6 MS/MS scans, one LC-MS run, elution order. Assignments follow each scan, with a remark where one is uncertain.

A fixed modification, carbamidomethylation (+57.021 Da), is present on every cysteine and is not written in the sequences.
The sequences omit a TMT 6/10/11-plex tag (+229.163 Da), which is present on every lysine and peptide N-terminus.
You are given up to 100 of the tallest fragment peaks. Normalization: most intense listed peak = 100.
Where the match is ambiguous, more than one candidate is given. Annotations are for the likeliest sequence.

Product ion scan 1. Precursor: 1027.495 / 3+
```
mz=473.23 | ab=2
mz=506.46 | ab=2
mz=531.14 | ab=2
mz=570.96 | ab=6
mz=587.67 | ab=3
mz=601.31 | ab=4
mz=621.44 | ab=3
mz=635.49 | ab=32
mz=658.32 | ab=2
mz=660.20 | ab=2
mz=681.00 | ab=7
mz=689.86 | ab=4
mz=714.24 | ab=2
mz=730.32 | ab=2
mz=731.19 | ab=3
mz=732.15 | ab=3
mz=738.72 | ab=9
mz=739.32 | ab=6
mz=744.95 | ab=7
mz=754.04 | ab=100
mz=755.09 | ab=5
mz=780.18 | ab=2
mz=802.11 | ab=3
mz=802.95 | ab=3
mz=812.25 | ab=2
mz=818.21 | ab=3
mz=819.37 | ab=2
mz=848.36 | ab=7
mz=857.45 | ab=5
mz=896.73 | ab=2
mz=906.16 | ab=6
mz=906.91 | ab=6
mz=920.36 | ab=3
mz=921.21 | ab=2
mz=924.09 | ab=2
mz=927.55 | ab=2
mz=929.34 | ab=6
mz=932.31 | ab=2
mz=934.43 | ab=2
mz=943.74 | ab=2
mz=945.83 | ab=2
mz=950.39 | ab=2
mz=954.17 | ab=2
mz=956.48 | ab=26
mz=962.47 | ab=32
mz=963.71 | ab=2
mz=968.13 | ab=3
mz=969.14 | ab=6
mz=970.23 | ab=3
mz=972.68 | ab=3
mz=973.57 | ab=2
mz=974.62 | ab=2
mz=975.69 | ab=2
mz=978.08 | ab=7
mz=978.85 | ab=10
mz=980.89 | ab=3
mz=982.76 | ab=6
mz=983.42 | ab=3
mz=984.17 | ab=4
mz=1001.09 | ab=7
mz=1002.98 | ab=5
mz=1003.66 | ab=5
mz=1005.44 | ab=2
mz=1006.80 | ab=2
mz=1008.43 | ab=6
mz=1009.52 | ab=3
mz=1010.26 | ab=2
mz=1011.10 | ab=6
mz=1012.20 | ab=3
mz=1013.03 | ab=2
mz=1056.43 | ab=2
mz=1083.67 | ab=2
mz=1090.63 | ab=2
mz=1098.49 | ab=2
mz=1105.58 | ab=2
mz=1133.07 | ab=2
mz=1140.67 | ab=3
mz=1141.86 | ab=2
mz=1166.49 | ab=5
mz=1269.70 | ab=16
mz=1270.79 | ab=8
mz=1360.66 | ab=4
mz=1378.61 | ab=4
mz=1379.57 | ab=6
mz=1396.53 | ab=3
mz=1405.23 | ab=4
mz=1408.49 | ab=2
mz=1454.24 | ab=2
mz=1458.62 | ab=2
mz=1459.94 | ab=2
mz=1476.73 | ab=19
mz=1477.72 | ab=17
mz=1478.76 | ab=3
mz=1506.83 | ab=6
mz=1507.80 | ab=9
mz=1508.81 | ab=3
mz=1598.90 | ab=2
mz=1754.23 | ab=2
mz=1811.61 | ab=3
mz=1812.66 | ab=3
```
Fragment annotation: b11-H3PO4^2 = 754.04; b8^2 = 635.49; y13 = 1476.73; y13+i = 1477.72; b8 = 1269.70; y13^2 = 738.72; b8+i = 1270.79; b15-H3PO4^2 = 978.08; b11-H3PO4 = 1506.83; y12 = 1379.57; y16-H3PO4^2 = 857.45; y13-H3PO4 = 1378.61; y13-H3PO4^2 = 689.86; y16+i = 1812.66; b7 = 1140.67; y16 = 1811.61; b7+i = 1141.86; b14-H3PO4^2 = 934.43; y4 = 531.14; y5 = 660.20
Proposed sequence: KAPAGQEEPGT[Phospho]PPS[Phospho]SPLSAEQLDR
Conf.: tentative, 60%
Not ruled out: KAPAGQEEPGT[Phospho]PPSS[Phospho]PLSAEQLDR (tentative, 40%)
The site of the modification is ambiguous.
Protein: Uracil-DNA glycosylase (UNG, P13051); Organism: Homo sapiens

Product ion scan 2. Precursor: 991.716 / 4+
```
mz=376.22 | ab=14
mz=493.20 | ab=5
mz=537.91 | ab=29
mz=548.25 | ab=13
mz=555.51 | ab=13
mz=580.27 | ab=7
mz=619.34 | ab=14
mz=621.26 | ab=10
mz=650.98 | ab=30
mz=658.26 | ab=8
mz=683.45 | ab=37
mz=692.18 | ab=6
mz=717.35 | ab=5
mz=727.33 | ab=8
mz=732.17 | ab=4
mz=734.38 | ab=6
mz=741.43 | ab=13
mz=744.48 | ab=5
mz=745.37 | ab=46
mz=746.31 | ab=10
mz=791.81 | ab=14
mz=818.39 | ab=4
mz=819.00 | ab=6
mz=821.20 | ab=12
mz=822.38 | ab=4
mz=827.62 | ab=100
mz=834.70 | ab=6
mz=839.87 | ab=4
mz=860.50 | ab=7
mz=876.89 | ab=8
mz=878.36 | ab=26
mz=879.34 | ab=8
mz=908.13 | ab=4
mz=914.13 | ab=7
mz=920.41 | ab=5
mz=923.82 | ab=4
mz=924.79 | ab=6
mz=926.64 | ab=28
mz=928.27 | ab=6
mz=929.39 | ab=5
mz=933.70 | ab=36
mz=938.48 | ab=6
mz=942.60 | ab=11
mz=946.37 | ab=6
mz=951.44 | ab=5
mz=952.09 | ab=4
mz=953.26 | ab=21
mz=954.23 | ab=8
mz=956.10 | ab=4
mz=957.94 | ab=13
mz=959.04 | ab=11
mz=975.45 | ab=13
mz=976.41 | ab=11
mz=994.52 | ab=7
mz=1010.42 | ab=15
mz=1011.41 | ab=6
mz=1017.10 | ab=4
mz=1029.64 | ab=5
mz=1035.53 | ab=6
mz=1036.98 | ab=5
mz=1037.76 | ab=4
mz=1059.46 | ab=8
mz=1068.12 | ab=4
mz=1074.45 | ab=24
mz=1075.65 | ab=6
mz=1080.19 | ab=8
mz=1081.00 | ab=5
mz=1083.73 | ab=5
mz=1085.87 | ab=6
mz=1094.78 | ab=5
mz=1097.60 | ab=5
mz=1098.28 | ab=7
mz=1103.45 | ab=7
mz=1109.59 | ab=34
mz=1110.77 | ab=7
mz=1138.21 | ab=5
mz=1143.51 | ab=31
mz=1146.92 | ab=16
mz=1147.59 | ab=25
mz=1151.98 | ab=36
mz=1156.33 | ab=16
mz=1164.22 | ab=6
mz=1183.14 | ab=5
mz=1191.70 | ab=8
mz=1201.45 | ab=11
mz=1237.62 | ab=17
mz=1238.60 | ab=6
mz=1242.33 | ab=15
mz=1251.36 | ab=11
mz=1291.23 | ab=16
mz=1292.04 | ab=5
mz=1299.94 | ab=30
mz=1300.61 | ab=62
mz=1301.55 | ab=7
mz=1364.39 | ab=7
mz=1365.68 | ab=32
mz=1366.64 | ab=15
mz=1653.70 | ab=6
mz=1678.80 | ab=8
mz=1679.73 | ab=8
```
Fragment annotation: y14^2 = 827.62; y11 = 1300.61; b5 = 745.37; b11^2 = 683.45; y21-H3PO4^2 = 1151.98; b9 = 1109.59; b11 = 1365.68; y20^2 = 1143.51; y11^2 = 650.98; y23^2 = 1299.94; y9^2 = 537.91; y7 = 878.36; y9 = 1074.45; b10 = 1237.62; b20-H2O^2 = 1146.92; b20^2 = 1156.33; y23-H2O^2 = 1291.23; b11+i = 1366.64; b22^2 = 1242.33; b8 or y18-H3PO4^2 = 1010.42; y4 = 619.34; y1 = 376.22; y13^2 = 791.81; b9^2 = 555.51; y3 = 548.25; y12^2 = 741.43; y22^2 or y23-H3PO4^2 = 1251.36; y21^2 = 1201.45; b5+i = 746.31; y18^2 = 1059.46; b5-H2O = 727.33; y15^2 = 876.89; y7+i = 879.34; b14+i = 1679.73; b14 = 1678.80; b4 = 658.26; b21^2 = 1191.70; y11+i = 1301.55; b9+i = 1110.77; y5 = 734.38; b10+i = 1238.60
Proposed sequence: VEEASPPAVQQPTDPAS[Phospho]PTVATT[Phospho]PEPVGSDAGDK
Conf.: good, 85%
Not ruled out: VEEASPPAVQQPTDPASPT[Phospho]VATT[Phospho]PEPVGSDAGDK (speculative, 5%); VEEASPPAVQQPTDPAS[Phospho]PTVAT[Phospho]TPEPVGSDAGDK (speculative, 5%)
The site of the modification is ambiguous.
Elemental formula: C158[13C]8H267N39[15N]2O66P2; Backbone bonds with an ion: 19 of 33; Protein: DNA (cytosine-5)-methyltransferase 3A (DNMT3A, Q9Y6K1); Organism: Homo sapiens

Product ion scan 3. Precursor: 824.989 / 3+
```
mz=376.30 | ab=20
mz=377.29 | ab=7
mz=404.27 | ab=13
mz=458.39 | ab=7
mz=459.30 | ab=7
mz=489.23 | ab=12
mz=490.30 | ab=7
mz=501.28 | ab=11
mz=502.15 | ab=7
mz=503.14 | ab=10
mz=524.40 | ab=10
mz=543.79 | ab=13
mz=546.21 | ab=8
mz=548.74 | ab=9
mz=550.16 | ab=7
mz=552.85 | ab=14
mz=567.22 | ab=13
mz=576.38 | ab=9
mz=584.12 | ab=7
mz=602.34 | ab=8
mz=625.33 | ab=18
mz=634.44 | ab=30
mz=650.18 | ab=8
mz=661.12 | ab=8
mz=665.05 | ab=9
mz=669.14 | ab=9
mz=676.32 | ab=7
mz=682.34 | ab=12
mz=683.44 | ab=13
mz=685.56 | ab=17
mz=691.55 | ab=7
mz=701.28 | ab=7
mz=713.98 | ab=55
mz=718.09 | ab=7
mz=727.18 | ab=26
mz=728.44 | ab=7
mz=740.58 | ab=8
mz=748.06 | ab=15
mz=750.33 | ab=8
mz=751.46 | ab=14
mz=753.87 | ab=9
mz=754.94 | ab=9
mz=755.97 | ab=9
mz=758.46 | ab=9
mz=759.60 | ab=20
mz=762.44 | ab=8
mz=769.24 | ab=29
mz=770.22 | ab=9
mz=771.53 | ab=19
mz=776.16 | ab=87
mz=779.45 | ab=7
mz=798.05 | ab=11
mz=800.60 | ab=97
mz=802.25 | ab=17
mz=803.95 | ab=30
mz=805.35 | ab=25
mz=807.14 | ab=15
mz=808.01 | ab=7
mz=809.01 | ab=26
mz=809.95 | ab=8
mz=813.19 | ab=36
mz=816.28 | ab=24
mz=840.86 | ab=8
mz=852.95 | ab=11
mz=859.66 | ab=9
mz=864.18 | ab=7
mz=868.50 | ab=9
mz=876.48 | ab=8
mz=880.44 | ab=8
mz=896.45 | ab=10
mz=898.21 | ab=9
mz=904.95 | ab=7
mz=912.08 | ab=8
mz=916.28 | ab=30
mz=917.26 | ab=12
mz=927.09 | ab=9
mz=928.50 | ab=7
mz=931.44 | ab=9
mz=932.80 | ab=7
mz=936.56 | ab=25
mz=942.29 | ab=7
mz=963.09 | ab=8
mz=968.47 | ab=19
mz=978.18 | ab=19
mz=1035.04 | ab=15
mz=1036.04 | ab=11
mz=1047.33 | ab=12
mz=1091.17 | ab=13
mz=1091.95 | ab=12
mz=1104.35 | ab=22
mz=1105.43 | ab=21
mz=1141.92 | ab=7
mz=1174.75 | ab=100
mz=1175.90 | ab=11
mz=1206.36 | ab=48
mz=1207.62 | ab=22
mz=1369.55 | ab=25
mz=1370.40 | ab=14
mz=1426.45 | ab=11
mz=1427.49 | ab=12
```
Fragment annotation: b10^2 = 713.98; b8 = 1206.36; y8 = 916.28; y11^2 = 634.44; y7 = 769.24; b9 = 1369.55; y10 = 1104.35; b6 = 978.18; b4 or y13^2 = 748.06; y10^2 = 552.85; b9+i = 1370.40; y4 = 404.27; y5 = 567.22; y6 = 682.34; y9 = 1047.33; y8+i = 917.26; b12^2 = 852.95; b10 = 1426.45; y9^2 = 524.40; b13^2 = 896.45; y7+i = 770.22; b9-H2O^2 = 676.32; y5-NH3 = 550.16; b11^2 = 779.45
Proposed sequence: SMGY[Phospho]DDLDYGMM[Oxidation]SDYGTAR
Conf.: tentative, 60%
Not ruled out: S[Phospho]MGYDDLDYGMM[Oxidation]SDYGTAR (speculative, 35%)
The site of the modification is ambiguous.
Protein: Catenin delta-1 (CTNND1, O60716); Organism: Homo sapiens

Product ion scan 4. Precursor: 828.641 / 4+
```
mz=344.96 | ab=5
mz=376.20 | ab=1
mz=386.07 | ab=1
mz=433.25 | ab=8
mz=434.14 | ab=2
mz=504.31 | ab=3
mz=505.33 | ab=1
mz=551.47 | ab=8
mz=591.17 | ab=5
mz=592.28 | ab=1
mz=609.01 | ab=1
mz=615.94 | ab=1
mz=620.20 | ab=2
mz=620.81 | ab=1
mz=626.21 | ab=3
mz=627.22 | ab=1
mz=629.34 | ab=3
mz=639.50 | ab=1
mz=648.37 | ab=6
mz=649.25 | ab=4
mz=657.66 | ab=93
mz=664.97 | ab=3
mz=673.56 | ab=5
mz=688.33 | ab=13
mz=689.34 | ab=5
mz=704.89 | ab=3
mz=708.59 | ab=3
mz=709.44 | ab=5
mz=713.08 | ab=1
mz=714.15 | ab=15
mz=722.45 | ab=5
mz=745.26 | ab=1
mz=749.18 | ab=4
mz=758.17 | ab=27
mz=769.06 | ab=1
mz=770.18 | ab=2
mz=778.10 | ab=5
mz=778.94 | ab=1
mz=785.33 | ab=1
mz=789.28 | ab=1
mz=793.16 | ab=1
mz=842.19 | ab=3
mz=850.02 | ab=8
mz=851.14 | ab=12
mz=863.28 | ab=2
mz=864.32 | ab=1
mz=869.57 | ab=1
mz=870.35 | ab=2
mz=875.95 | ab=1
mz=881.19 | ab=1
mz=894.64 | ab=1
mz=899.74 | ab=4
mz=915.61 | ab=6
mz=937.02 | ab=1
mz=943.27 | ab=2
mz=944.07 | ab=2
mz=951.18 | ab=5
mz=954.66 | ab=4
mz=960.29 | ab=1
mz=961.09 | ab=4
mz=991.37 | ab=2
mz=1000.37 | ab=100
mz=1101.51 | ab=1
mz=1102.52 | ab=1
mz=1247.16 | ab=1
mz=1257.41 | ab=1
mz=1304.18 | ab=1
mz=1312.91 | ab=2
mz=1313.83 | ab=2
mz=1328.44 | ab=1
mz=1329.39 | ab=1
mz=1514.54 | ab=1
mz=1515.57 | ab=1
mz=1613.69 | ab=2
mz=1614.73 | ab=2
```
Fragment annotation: b17^2 = 1000.37; y11^2 = 657.66; b12^2 or b13-H3PO4^2 = 758.17; y12^2 = 714.15; y5 = 688.33; b14^2 = 851.14; y2 = 433.25; y15^2 = 850.02; y9^2 = 551.47; b17-H3PO4^2 = 951.18; y5+i = 689.34; y13^2 = 778.10; y5^2 = 344.96; y4 = 591.17; y16^2 = 899.74; y3 = 504.31; y11 = 1313.83; y2+i = 434.14; y4+i = 592.28; y3+i = 505.33
Proposed sequence: EEGSLS[Phospho]DTEADAVSGQLPDPTTNPSAGK
Conf.: fair, 65%
Not ruled out: EEGS[Phospho]LSDTEADAVSGQLPDPTTNPSAGK (speculative, 20%); EEGSLSDT[Phospho]EADAVSGQLPDPTTNPSAGK (speculative, 15%)
The site of the modification is ambiguous.
Protein: Leucine-rich repeat-containing protein 47 (LRRC47, Q8N1G4); Organism: Homo sapiens

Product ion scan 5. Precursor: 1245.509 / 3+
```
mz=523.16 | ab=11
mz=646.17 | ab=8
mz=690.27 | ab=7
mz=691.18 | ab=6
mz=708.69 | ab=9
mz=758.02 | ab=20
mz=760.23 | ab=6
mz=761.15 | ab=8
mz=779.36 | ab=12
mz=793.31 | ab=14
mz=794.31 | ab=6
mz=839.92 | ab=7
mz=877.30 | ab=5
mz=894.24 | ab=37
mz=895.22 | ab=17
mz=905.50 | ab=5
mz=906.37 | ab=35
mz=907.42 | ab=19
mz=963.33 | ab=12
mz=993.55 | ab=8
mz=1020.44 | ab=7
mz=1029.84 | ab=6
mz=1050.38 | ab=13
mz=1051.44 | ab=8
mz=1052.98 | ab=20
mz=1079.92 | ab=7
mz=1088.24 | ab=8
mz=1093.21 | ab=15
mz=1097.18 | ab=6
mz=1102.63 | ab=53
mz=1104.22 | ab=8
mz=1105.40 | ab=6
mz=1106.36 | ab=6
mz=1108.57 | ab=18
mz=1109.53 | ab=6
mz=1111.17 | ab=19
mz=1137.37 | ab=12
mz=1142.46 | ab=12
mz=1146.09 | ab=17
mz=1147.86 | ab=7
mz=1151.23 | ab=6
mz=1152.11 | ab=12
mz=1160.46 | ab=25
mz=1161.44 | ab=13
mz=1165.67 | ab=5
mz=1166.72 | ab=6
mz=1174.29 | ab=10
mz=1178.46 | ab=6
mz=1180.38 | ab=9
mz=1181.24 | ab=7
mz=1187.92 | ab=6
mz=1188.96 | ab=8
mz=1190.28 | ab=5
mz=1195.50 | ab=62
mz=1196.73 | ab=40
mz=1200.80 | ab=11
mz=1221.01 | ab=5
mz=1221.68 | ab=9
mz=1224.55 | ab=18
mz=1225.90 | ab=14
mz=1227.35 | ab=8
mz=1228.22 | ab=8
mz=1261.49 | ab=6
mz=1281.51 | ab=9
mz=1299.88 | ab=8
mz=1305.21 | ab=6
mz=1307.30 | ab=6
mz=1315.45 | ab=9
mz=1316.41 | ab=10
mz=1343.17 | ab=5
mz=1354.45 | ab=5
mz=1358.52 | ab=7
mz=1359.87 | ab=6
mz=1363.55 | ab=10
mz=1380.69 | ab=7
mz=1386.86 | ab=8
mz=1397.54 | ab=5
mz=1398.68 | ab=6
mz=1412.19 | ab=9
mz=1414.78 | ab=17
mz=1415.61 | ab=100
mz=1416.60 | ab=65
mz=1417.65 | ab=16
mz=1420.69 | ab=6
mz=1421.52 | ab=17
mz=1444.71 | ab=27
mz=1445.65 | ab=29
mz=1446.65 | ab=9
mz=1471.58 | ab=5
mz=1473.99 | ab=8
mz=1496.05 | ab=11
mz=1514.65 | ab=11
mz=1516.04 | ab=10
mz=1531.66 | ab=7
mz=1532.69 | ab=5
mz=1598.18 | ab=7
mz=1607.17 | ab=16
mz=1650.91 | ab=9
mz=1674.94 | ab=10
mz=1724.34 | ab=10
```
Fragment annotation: y13 = 1415.61; y13+i = 1416.60; y11 = 1195.50; y19^2 = 1102.63; y8 = 894.24; b6 = 906.37; b12+i = 1445.65; b12 = 1444.71; b19^2 = 1160.46; y14^2 = 758.02; b18^2 = 1111.17; b6+i = 907.42; b10 = 1224.55; y10 = 1108.57; b24^2 = 1421.52; y8+i = 895.22; y20^2 = 1146.09; b5 = 793.31; b8 = 1050.38; y7 = 779.36; y14 = 1514.65; y5 = 523.16; y28-H3PO4^2 = 1496.05; b24-H2O^2 = 1412.19; b21-H3PO4^2 = 1221.68; b11 = 1281.51; b20^2 = 1188.96; y9 = 993.55; b8+i = 1051.44; y21^2 = 1227.35; b4 = 646.17; y12 = 1358.52; b13 = 1531.66; b17-H2O^2 = 1020.44; b5+i = 794.31; y20-H3PO4^2 = 1097.18; y10+i = 1109.53; b21-H2O^2 = 1261.49; y24^2 = 1343.17; y13-H2O = 1397.54; y27^2 = 1471.58; b13+i = 1532.69; y8-NH3 = 877.30
Proposed sequence: ATEDFLGSSSGYSS[Phospho]EDDYVGYSDVDQQSSSSR
Conf.: tentative, 60%
Not ruled out: ATEDFLGSSSGYSSEDDY[Phospho]VGYSDVDQQSSSSR (speculative, 20%); ATEDFLGSSSGYS[Phospho]SEDDYVGYSDVDQQSSSSR (speculative, 10%)
The site of the modification is ambiguous.
Protein: SUN domain-containing protein 2 (SUN2, Q9UH99); Organism: Homo sapiens

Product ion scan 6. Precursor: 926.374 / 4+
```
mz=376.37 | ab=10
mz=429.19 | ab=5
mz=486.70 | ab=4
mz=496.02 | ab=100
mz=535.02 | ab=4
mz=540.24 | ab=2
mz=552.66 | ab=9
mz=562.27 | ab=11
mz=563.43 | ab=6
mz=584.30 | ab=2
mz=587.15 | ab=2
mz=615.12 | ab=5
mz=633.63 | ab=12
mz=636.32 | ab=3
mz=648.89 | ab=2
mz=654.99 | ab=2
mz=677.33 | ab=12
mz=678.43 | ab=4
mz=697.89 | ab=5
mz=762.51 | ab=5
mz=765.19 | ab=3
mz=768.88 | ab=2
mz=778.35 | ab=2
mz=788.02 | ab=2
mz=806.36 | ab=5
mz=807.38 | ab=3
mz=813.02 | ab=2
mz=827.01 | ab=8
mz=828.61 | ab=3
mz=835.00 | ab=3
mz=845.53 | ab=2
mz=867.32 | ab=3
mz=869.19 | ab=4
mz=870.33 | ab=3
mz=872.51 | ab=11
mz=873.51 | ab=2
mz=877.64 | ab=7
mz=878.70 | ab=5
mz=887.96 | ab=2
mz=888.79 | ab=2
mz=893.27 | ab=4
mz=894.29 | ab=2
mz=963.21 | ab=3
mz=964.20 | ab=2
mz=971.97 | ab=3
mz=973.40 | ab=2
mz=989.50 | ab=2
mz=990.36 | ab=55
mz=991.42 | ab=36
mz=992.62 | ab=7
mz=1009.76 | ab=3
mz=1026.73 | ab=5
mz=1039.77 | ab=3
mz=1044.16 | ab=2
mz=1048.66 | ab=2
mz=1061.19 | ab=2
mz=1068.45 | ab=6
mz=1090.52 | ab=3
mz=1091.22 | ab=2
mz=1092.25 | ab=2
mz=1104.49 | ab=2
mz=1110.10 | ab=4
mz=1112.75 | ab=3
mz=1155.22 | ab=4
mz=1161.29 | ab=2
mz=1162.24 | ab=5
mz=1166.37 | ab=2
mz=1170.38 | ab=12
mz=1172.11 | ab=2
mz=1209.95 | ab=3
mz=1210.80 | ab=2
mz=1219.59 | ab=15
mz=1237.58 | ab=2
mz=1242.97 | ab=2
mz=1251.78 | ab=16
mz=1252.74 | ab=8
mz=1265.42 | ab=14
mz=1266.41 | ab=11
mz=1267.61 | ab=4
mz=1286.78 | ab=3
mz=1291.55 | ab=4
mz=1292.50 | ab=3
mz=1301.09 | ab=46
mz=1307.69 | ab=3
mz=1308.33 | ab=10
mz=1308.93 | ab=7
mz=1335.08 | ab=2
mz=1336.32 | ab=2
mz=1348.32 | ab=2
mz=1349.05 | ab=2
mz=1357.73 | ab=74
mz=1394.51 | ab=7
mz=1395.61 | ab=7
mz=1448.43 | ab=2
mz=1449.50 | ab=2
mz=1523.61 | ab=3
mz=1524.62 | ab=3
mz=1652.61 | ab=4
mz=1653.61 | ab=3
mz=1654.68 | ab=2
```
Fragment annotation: y6^2 = 496.02; y6 = 990.36; y6+i = 991.42; b18-H3PO4^2 = 1251.78; y17^2 = 1219.59; b8 = 1265.42; y8^2 or b8^2 = 633.63; y3 = 677.33; y17-H3PO4^2 or b17-H3PO4^2 = 1170.38; b8+i = 1266.41; y2 = 562.27; b19-H3PO4^2 = 1308.33; y1 = 376.37; y7^2 = 552.66; b9+i = 1395.61; b9 = 1394.51; b7-H3PO4 = 1068.45; y4 = 806.36; y3+i = 678.43; b11 = 1652.61; b10 = 1523.61; b11+i = 1653.61; y4+i = 807.38; y15^2 = 1090.52; b16^2 = 1161.29; b2 = 540.24; b7 = 1166.37
Proposed sequence: YFDTNS[Phospho]EVEEES[Phospho]EEDEDYIPSEDWK
Conf.: fair, 80%
Not ruled out: YFDT[Phospho]NSEVEEES[Phospho]EEDEDYIPSEDWK (speculative, 15%)
The site of the modification is ambiguous.
Protein: Mesoderm induction early response protein 1 (MIER1, Q8N108); Organism: Homo sapiens

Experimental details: Sampled organism(s): Homo sapiens. The study examines how short (3 h) amino acid withdrawal remodels the phosphoproteome of cytosolic and nuclear fractions of HEK293T cells. Fractionated samples from fed and starved cells were combined by TMT labelling, enriched for phosphopeptides and split into high-pH fractions. Sample conditions: strain: HEK293T; material: cells; extract: phosphopeptide enrichment (Fe-NTA); fraction: 3. Protein digestion was performed with trypsin. Peptides were fragmented with CID and the spectra were recorded on Orbitrap Fusion Lumos. MS2 resolution: low (0.5 m/z tolerance).